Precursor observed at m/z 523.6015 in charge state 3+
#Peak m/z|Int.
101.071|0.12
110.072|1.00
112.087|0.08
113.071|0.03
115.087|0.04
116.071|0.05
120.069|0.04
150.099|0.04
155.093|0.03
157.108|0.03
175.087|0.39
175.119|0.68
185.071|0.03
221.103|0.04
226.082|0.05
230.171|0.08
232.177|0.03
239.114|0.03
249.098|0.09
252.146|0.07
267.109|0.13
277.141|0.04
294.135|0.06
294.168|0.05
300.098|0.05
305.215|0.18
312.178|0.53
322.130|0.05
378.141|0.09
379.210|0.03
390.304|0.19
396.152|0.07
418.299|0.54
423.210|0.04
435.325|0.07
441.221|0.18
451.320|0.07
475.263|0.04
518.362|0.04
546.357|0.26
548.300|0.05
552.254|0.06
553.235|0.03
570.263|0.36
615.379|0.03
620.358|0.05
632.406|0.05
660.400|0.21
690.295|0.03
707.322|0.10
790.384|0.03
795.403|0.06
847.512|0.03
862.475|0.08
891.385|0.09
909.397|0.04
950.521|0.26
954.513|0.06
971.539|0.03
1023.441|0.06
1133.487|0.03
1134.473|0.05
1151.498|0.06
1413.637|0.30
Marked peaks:
m/z 101.071: Imm-Q
m/z 110.072: Imm-H
m/z 112.087: Imm-R-NH3
m/z 157.108: y1-H2O
m/z 175.119: y1
m/z 239.114: int. HE-CO
m/z 249.098: int. HE-H2O
m/z 267.109: int. HE
m/z 294.168: y2-H2O
m/z 305.215: whole tag
m/z 312.178: y2
m/z 378.141: int. HEE-H2O
m/z 390.304: a1
m/z 396.152: int. HEE
m/z 418.299: b1
m/z 423.210: y3-H2O
m/z 441.221: y3
m/z 518.362: a2
m/z 546.357: b2
m/z 552.254: y4-H2O
m/z 553.235: y4-NH3
m/z 570.263: y4
m/z 632.406: a3
m/z 660.400: b3
m/z 690.295: y5-NH3
m/z 707.322: y5
m/z 862.475: b4
m/z 891.385: y6-H2O
m/z 909.397: y6
m/z 1023.441: y7
m/z 1133.487: y8-H2O
m/z 1134.473: y8-NH3
m/z 1151.498: y8
Candidate: (+304.21)-IQNW(+15.99)HEEHR
Probability: 90%
Error: +0.7 ppm
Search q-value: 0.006
Protein's organism: Homo sapiens
Neutral mass: 1567.783 Da

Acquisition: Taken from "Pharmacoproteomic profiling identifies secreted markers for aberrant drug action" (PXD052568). Biological source: Homo sapiens. The study profiled the effects of 46 drugs and 8 tool compounds with different levels of liver-injury concern on the secretome of HepaRG hepatocyte-like cells, using TMT-based proteomics. Intracellular thermal proteome profiling was used to link dysregulated mechanisms to extracellular markers. Sample conditions: strain: HepaRG. Digested with trypsin.